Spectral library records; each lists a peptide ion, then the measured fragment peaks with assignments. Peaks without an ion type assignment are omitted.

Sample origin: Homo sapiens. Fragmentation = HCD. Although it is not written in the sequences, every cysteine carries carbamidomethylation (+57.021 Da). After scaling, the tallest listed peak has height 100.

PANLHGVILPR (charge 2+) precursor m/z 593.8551
[
110.071:49 Imm-H
141.102:19 a_2
169.097:41 b_2
175.119:27 y_1
228.133:31 int(NL)
255.145:25 a_3
272.172:19 y_2
283.139:93 b_3
368.229:36 y_3-17
396.246:19 y_7^2
436.227:17 int(ANLH)
498.338:17 y_4
505.288:16 a_5
533.279:18 b_5
597.404:16 y_5
654.429:99 y_6
791.485:100 y_7
904.568:21 y_8
]
Reliability: very high

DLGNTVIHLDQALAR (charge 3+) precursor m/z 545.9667
[
110.072:10 Imm-H
143.118:5 int(LG-28)
171.113:5 int(LG)
175.119:7 y_1
201.124:100 a_2
229.119:15 b_2
255.109:5 int(GNT-18)
273.120:7 int(GNT)
372.189:5 int(GNTV)
462.258:15 y_8^2
518.802:7 y_9^2
558.337:7 y_5
618.863:5 y_11^2
673.366:9 y_6
695.877:7 b_13^2
704.391:33 y_13^2
786.449:14 y_7
923.508:19 y_8
1036.596:11 y_9
]
Reliability: very high

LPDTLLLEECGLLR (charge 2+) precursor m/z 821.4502
[
143.117:12 int(GL-28)
171.111:8 int(GL)
175.118:14 y_1
183.149:19 a_2
211.144:14 b_2
213.087:23 int(PD)
296.123:17 int(PDT-18)
314.133:31 int(PDT)
326.170:14 b_3
399.222:14 a_4
409.206:14 b_4-18
427.218:39 b_4
512.306:29 a_5
522.290:11 b_5-18
540.302:33 b_5
618.339:16 y_5
625.387:13 a_6
653.389:16 b_6
747.377:27 y_6
764.910:16 y_13^2
876.419:61 y_7
989.503:100 y_8
1024.545:9 b_9
1102.589:76 y_9
1215.672:27 y_10
1316.725:14 y_11
1431.752:28 y_12
]
Reliability: very high

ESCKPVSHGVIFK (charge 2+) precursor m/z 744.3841
[
110.071:16 Imm-H
120.081:9 Imm-F
129.102:100 y_1-18
130.086:16 y_1-17
133.043:44 Imm-C(cam)
147.112:29 y_1
294.181:35 y_2
359.101:27 b_3-18
407.265:8 y_3
478.240:8 int(PVSHG)
482.717:15 b_9-18^2
491.724:12 b_9^2
541.254:10 b_10^2
563.357:12 y_5
577.307:21 int(PVSHGV)
700.414:10 y_6
735.378:17 parent-18^2
787.446:11 y_7
983.564:80 y_9
]
Reliability: very high

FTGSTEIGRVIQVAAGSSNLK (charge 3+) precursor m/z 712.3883
[
101.071:12 Imm-Q
120.081:100 Imm-F
129.103:17 y_1-18
130.087:7 y_1-17
147.113:25 y_1
221.129:75 a_2
231.114:10 b_2-18
249.124:49 b_2
260.197:11 y_2
288.135:15 b_3-18
605.325:27 y_6
645.342:11 b_12^2
676.366:39 y_7
700.410:28 y_14^2
706.720:6 parent-17^3
747.402:42 y_8
756.942:24 y_15^2
821.464:24 y_16^2
846.473:21 y_9
871.994:26 y_17^2
872.497:36 y_17^2 13C
915.511:14 y_18^2
944.018:88 y_19^2
994.534:19 y_20^2
1161.616:11 b_11
]
Reliability: very high

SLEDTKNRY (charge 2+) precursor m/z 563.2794
[
102.055:6 Imm-E
136.075:6 Imm-Y
173.128:100 a_2
182.081:7 y_1
201.123:35 b_2
245.076:6 int(ED)
341.186:9 y_5^2
398.701:6 y_6^2
452.224:13 y_3
454.216:19 y_7-18^2
463.222:17 y_7^2
519.763:13 y_8^2
554.277:5 parent-18^2
580.320:12 y_4
681.366:26 y_5
796.391:40 y_6
907.424:10 y_7-18
925.434:70 y_7
]
Reliability: very high